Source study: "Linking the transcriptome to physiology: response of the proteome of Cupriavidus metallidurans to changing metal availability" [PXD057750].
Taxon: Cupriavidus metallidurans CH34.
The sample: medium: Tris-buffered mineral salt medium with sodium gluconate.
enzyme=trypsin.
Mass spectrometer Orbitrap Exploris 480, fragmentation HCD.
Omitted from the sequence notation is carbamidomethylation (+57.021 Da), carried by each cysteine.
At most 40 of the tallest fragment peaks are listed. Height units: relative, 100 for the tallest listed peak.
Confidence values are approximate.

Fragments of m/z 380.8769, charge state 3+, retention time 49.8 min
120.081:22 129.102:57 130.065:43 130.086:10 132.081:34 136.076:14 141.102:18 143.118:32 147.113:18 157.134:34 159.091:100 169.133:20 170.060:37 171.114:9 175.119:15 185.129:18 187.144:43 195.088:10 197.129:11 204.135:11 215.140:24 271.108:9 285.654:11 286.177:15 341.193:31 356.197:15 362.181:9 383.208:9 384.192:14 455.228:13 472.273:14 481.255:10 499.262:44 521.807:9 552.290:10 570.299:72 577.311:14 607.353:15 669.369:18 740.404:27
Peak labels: y1+ (147.11) | y2+ (204.14) | y3+ (341.19) | y5+ (499.26) | y6+ (570.30) | y6++ (285.65) | y7+ (669.37) | y8+ (740.40) | y1-H2O+ (129.10) | y1-NH3+ (130.09) | y5-H2O+ (481.26) | y6-H2O+ (552.29) | b3-H2O+ (383.21) | TLA internal (286.18) | W immonium (159.09)
Possible peptides:
#1 WTLAVAGTHGK	0.99
Modified residues: none; Calculated mass: 1139.6087 Da; Intensity explained: 47%; Bonds covered: 7 of 10; Source protein: UDP-N-acetylmuramate--L-alanyl-gamma-D-glutamyl-meso-2,6-diaminoheptandioate ligase (mpl, Q1LIU4); Taxon: Cupriavidus metallidurans; Neutral mass: 1139.609 Da; Order taken from the database: W1-L3, G7-T8